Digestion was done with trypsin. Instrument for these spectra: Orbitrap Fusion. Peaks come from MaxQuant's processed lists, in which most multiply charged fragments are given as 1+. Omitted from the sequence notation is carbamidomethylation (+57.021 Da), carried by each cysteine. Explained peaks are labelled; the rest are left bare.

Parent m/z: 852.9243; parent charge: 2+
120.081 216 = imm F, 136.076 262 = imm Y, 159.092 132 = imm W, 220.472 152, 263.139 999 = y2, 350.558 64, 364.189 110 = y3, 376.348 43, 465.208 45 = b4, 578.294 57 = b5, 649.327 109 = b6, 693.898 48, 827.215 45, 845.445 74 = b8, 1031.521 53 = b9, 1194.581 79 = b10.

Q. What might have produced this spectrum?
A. TPEHIAPVWYFTPF
Reliability: very strong, 99%

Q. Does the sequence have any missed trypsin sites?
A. Zero missed sites.

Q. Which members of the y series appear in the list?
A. y2 and y3.

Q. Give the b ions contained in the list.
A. b4, b5, b6, b8, b9 and b10.